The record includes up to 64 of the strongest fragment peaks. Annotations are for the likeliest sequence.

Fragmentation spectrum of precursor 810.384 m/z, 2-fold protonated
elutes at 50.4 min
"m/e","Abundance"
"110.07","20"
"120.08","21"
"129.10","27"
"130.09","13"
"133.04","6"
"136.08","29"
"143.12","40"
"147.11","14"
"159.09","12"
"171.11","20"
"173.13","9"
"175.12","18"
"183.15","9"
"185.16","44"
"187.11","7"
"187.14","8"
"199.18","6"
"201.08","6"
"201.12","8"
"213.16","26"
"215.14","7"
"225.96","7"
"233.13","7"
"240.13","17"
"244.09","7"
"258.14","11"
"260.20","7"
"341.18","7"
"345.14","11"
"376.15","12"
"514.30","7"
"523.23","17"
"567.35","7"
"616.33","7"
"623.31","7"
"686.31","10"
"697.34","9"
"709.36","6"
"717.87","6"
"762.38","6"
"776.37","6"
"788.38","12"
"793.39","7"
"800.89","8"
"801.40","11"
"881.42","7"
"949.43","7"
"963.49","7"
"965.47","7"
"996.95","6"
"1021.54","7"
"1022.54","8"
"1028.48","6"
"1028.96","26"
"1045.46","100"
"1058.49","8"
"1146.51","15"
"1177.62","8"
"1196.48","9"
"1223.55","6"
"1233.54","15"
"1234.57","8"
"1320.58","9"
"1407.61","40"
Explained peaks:
120.08 imm(F)
133.04 imm(C(cam))
175.12 y(1)
185.16 a(2)
213.16 b(2)
523.23 y(8)^2
616.33 y(4)
788.38 y(6)
1045.46 y(8)
1146.51 y(9)
1233.54 y(10)
1320.58 y(11)
1407.61 y(12)
Plausible peptides:
  IVSSSTPC[+57.0215]GDFFFR	strong, 90%
PTMs: carbamidomethylation on C8
Molecular formula: C73H106N18O22S
Share of listed intensity explained: 38%
Bond coverage: 8 of 13
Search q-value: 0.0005
Neutral mass: 1618.753 Da

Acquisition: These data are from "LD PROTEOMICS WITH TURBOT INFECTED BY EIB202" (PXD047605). Sample species: Scophthalmus maximus. Experimental condition: material: liver lipid droplets; time: 48 hours post-injection; treatment: PBS injection (control). Cleavage enzyme: trypsin. For these measurements the instrument was Q Exactive HF and fragmentation was done by HCD.